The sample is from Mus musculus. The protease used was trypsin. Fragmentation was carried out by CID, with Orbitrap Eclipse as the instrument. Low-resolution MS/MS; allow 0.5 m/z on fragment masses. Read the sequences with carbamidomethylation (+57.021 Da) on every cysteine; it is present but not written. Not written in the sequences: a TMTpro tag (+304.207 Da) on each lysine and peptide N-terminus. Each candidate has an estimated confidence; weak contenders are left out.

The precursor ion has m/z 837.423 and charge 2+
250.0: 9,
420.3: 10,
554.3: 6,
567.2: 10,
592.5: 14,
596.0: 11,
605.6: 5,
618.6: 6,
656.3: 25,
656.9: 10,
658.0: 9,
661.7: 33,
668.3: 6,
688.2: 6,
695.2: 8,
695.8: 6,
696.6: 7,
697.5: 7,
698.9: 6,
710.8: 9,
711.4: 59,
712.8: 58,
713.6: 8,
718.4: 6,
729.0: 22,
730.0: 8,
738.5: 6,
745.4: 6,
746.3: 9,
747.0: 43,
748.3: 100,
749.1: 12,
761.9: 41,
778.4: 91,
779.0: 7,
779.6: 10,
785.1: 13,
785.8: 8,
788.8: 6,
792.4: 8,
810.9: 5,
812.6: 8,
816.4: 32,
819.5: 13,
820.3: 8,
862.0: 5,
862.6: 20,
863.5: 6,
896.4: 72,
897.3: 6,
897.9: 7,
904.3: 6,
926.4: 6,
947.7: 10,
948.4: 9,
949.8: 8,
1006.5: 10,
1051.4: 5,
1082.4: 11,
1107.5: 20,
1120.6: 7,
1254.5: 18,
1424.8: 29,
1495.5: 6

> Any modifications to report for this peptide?
No modification to report.

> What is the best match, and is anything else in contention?
SSLWPMTFGLAC
Chance of being right: 0.99
Close rivals: none close

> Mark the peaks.
ion	m/z
b4	778.4
y8	896.4
b10	1424.8
b7	1107.5
b8	1254.5
b3	592.5
y9	1082.4
b6	1006.5
y5	567.2
y4	420.3
y2	250.0
y6	668.3
y8 iso1	897.3